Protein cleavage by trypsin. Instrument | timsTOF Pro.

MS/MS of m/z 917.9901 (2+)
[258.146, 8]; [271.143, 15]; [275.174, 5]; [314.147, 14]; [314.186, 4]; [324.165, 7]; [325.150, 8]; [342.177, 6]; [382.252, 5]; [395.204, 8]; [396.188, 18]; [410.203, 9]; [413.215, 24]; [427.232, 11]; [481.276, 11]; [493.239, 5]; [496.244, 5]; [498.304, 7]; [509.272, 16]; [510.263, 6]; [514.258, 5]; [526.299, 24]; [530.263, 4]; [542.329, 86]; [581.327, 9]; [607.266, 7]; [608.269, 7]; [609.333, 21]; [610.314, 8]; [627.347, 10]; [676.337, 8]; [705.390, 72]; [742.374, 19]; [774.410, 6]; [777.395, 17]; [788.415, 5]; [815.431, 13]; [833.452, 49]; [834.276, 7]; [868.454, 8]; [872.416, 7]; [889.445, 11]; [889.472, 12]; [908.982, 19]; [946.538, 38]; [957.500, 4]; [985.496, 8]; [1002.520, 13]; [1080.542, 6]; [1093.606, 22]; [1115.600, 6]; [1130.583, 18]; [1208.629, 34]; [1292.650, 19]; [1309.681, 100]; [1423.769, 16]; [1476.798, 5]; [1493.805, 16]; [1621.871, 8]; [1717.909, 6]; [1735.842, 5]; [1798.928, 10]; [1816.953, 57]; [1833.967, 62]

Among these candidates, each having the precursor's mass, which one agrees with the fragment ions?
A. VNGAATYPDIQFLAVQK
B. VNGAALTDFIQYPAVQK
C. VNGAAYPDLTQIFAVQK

The answer is B.

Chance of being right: 0.99
Peak assignments: 258.146 is y2-17, 271.143 is b3, 275.174 is y2, 314.147 is int(NGAA), 324.165 is b4-18, 325.150 is b4-17, 342.177 is b4, 395.204 is b5-18, 396.188 is b5-17, 413.215 is b5, 498.304 is a6, 509.272 is b6-17, 526.299 is b6, 542.329 is y5, 609.333 is b7-18, 610.314 is b7-17, 627.347 is b7, 705.390 is y6, 742.374 is b8, 774.410 is y14-17^2, 833.452 is y7, 868.454 is y16^2, 872.416 is b9-17, 889.445 is b9, 908.982 is prec-18^2, 946.538 is y8, 985.496 is b10-17, 1002.520 is b10, 1093.606 is y9, 1130.583 is b11, 1208.629 is y10, 1292.650 is y11-17, 1309.681 is y11, 1493.805 is y13, 1621.871 is y15, 1717.909 is y16-18